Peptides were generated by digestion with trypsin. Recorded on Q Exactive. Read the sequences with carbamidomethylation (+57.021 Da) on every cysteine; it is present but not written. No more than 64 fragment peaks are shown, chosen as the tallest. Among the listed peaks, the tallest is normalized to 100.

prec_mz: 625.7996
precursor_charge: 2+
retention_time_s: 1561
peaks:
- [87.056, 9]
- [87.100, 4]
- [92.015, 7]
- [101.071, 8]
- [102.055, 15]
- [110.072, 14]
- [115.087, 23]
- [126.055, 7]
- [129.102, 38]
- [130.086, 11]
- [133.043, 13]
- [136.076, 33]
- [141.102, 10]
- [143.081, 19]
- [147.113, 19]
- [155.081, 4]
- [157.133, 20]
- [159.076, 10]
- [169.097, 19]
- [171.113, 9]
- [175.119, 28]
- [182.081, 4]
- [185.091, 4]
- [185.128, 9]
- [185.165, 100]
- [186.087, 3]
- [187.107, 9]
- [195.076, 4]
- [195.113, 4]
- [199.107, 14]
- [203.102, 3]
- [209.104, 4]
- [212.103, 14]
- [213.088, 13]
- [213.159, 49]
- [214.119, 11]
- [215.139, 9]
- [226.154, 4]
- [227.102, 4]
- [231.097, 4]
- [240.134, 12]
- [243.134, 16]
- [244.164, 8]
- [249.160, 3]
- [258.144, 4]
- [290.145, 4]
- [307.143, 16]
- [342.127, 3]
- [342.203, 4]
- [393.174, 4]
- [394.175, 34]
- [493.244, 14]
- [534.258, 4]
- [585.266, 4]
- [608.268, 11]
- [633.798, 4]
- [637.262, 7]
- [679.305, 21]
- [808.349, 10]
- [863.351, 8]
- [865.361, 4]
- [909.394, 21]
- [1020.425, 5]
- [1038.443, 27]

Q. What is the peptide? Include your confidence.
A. VLETEADVSCK [99%]

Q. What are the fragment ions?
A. 147.113 y1 | 307.143 y2 | 394.175 y3 | 493.244 y4 | 608.268 y5 | 679.305 y6 | 808.349 y7 | 909.394 y8 | 1038.443 y9 | 213.159 b2 | 342.203 b3 | 129.102 y1-H2O | 130.086 y1-NH3 | 1020.425 y9-H2O | 185.165 a2 | 169.097 VS-H2O internal | 187.107 VS internal | 203.102 ET-CO internal | 213.088 ET-H2O internal | 215.139 LE-CO internal | 231.097 ET internal | 243.134 LE internal | 102.055 immonium E | 133.043 immonium C(cam)

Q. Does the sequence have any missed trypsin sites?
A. Missed sites: 0.

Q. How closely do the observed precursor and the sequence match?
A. m/z calculated: 625.8003. Resulting error: -1.1 ppm.

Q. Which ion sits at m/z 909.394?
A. The ion at m/z 909.394 is y8, corresponding to the last 8 residues (TEADVSCK), charge 1+.

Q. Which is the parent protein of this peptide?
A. Coatomer subunit beta (PANT1444_LOCUS6532, A0A7S0HJB8), residues 198 to 208.